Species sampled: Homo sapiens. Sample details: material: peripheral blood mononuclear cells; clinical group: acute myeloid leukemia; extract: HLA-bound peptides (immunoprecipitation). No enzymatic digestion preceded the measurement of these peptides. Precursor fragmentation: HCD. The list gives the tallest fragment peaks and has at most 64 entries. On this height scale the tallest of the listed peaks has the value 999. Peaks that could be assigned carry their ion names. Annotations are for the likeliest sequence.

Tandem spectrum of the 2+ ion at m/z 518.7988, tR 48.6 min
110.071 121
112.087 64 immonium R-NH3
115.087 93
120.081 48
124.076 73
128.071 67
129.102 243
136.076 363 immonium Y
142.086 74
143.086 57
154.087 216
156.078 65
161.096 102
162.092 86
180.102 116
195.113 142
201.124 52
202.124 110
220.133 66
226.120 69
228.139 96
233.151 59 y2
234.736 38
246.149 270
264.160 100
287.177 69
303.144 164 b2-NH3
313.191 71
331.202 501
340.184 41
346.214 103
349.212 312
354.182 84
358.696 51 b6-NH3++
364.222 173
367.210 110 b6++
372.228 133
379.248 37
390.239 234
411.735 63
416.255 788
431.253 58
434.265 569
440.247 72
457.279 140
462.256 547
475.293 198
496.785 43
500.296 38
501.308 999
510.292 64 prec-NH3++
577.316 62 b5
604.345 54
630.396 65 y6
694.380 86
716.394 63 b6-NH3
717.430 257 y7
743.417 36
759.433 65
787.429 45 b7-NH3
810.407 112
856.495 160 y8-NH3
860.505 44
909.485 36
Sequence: YRSAVRATL
Assignment confidence: very strong
Modified residues: none; Calculated monoisotopic mass: 1035.5825 Da; Precursor mass error: +0.5 ppm; Share of listed intensity explained: 16%; Bond coverage: 5 of 8; From protein: Branched-chain-amino-acid aminotransferase, cytosolic (BCAT1, P54687); Species: Homo sapiens; Neutral mass: 1035.583 Da